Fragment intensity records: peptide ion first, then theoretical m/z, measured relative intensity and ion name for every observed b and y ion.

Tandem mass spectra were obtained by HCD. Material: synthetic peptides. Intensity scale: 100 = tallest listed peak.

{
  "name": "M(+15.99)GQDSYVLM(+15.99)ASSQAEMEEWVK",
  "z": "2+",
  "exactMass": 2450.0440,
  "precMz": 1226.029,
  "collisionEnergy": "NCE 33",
  "productMz": [147.113, 205.064, 246.181, 333.123, 432.261, 448.150, 535.182, 561.303, 690.346, 698.245, 797.313, 821.386, 950.429, 1021.466, 1236.557, 1323.589, 1394.626, 1541.661, 1654.745],
  "int": [39, 29, 37, 85, 52, 79, 28, 49, 40, 29, 30, 85, 48, 59, 40, 92, 100, 54, 57],
  "ion": ["y1", "b2", "y2", "b3", "y3", "b4", "b5", "y4", "y5", "b6", "b7", "y6", "y7", "y8", "y10", "y11", "y12", "y13", "y14"]
}

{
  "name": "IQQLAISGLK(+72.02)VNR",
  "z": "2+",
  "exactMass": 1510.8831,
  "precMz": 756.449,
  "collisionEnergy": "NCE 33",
  "productMz": [175.119, 242.150, 289.162, 370.208, 388.230, 483.293, 554.330, 588.346, 667.414, 701.430, 758.452, 845.484, 958.568, 1029.605, 1142.689, 1270.748],
  "int": [9, 52, 7, 41, 8, 8, 9, 11, 1, 6, 38, 100, 67, 90, 45, 53],
  "ion": ["y1", "b2", "y2", "b3", "y3", "b4", "b5", "y4", "b6", "y5", "y6", "y7", "y8", "y9", "y10", "y11"]
}

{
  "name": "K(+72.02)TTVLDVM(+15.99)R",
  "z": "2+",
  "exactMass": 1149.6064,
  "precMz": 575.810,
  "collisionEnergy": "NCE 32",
  "productMz": [175.119, 302.171, 322.154, 325.171, 374.705, 403.219, 421.223, 475.752, 502.287, 536.250, 615.371, 649.334, 730.398, 748.402, 849.450, 950.498],
  "int": [31, 66, 10, 3, 1, 34, 27, 1, 6, 27, 2, 63, 4, 30, 100, 32],
  "ion": ["y1", "b2", "y2", "y5^2", "y6^2", "b3", "y3", "y8^2", "b4", "y4", "b5", "y5", "b6", "y6", "y7", "y8"]
}

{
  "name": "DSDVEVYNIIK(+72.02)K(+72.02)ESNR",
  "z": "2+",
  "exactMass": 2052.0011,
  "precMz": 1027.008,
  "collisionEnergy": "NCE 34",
  "productMz": [175.119, 203.066, 289.162, 318.093, 376.194, 417.162, 505.237, 546.204, 645.273, 705.353, 905.469, 1018.553, 1131.637, 1245.680, 1408.743, 1636.854],
  "int": [72, 11, 10, 100, 29, 53, 29, 41, 16, 55, 40, 76, 19, 48, 56, 19],
  "ion": ["y1", "b2", "y2", "b3", "y3", "b4", "y4", "b5", "b6", "y5", "y6", "y7", "y8", "y9", "y10", "y12"]
}

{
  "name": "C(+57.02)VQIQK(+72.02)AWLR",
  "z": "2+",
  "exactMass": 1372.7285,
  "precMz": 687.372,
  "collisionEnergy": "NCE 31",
  "productMz": [175.119, 288.203, 474.282, 545.319, 600.316, 607.356, 745.436, 873.494, 900.461, 986.578, 1114.637],
  "int": [100, 15, 28, 23, 3, 3, 41, 65, 4, 50, 81],
  "ion": ["y1", "y2", "y3", "y4", "b9^2", "y9^2", "y5", "y6", "b7", "y7", "y8"]
}

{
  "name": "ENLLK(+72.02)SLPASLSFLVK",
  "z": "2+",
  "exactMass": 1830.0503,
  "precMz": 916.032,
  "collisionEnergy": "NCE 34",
  "productMz": [147.113, 244.093, 246.181, 357.177, 470.261, 506.334, 593.366, 670.377, 706.450, 793.482, 961.572, 1074.656, 1161.688, 1361.804, 1474.888],
  "int": [16, 71, 8, 61, 9, 17, 16, 7, 7, 10, 100, 20, 41, 29, 6],
  "ion": ["y1", "b2", "y2", "b3", "b4", "y4", "y5", "b5", "y6", "y7", "y9", "y10", "y11", "y12", "y13"]
}

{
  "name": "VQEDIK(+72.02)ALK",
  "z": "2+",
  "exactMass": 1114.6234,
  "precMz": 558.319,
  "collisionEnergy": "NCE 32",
  "productMz": [147.113, 228.134, 260.197, 322.721, 331.234, 357.177, 380.234, 472.204, 508.785, 531.350, 585.288, 644.434, 759.461, 785.404, 856.441, 888.504, 969.525, 1016.562],
  "int": [30, 68, 11, 2, 26, 4, 1, 5, 5, 24, 1, 15, 21, 1, 1, 100, 1, 9],
  "ion": ["y1", "b2", "y2", "y5^2", "y3", "b3", "y6^2", "b4", "y8^2", "y4", "b5", "y5", "y6", "b6", "b7", "y7", "b8", "y8"]
}

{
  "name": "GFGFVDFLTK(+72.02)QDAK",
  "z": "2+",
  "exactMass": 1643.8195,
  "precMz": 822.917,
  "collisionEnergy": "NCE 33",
  "productMz": [147.113, 205.097, 218.150, 262.119, 333.177, 409.187, 461.235, 508.255, 661.352, 762.399, 875.483, 1022.552, 1137.579, 1184.599, 1236.647, 1440.737],
  "int": [14, 17, 9, 27, 4, 3, 8, 3, 10, 24, 13, 15, 28, 100, 17, 5],
  "ion": ["y1", "b2", "y2", "b3", "y3", "b4", "y4", "b5", "y5", "y6", "y7", "y8", "y9", "b10", "y10", "y12"]
}

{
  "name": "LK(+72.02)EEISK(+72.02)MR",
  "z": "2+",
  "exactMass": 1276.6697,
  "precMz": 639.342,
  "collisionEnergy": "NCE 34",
  "productMz": [175.119, 306.159, 314.207, 443.250, 506.276, 572.293, 582.800, 593.308, 706.392, 835.434, 964.477, 1164.593],
  "int": [57, 7, 26, 9, 6, 5, 6, 34, 23, 39, 100, 11],
  "ion": ["y1", "y2", "b2", "b3", "y3", "b4", "y8^2", "y4", "y5", "y6", "y7", "y8"]
}

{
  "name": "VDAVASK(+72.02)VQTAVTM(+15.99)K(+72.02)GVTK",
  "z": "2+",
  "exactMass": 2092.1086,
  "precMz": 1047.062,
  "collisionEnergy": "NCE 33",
  "productMz": [147.113, 215.103, 248.160, 286.140, 385.208, 404.250, 456.245, 604.366, 743.393, 751.402, 852.450, 951.518, 1022.555, 1123.603, 1251.661, 1350.730, 1637.878, 1708.915],
  "int": [8, 40, 12, 100, 13, 22, 12, 27, 13, 13, 26, 24, 17, 25, 41, 18, 8, 8],
  "ion": ["y1", "b2", "y2", "b3", "b4", "y4", "b5", "y5", "b7", "y6", "y7", "y8", "y9", "y10", "y11", "y12", "y14", "y15"]
}

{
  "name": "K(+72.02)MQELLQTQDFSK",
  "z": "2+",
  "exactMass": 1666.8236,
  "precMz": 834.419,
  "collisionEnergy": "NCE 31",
  "productMz": [147.113, 234.145, 332.164, 381.213, 460.222, 472.250, 496.240, 522.773, 589.265, 624.299, 644.316, 668.841, 702.349, 725.346, 815.433, 853.405, 943.492, 966.489, 1044.539, 1079.573, 1172.598, 1208.616, 1287.625, 1336.674, 1467.715],
  "int": [27, 67, 100, 46, 74, 5, 44, 1, 47, 36, 2, 2, 37, 95, 11, 55, 4, 100, 4, 59, 2, 53, 1, 48, 23],
  "ion": ["y1", "y2", "b2", "y3", "b3", "b7^2", "y4", "b8^2", "b4", "y5", "b10^2", "y11^2", "b5", "y6", "b6", "y7", "b7", "y8", "b8", "y9", "b9", "y10", "b10", "y11", "y12"]
}

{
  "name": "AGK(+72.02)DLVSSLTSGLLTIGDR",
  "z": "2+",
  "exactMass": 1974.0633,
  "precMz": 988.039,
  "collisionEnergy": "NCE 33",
  "productMz": [129.066, 175.119, 290.146, 329.182, 347.167, 444.209, 460.251, 557.293, 561.299, 656.361, 674.383, 743.393, 787.467, 830.425, 844.489, 931.521, 943.509, 1032.568, 1145.652, 1188.611, 1232.684, 1301.695, 1319.717, 1418.785, 1531.869, 1646.896],
  "int": [1, 19, 2, 25, 18, 30, 8, 18, 14, 7, 9, 2, 3, 1, 13, 21, 1, 38, 19, 1, 33, 8, 100, 36, 9, 9],
  "ion": ["b2", "y1", "y2", "b3", "y3", "b4", "y4", "b5", "y5", "b6", "y6", "b7", "y7", "b8", "y8", "y9", "b9", "y10", "y11", "b12", "y12", "b13", "y13", "y14", "y15", "y16"]
}

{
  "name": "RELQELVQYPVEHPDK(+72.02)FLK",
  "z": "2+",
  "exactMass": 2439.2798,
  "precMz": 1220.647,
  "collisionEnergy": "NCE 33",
  "productMz": [147.113, 607.381, 819.461, 917.460, 1159.611, 1184.631, 1484.774, 1621.833, 1833.913],
  "int": [32, 40, 100, 34, 47, 39, 37, 99, 41],
  "ion": ["y1", "y4", "y6", "b15^2", "b9", "y9", "b12", "b13", "b15"]
}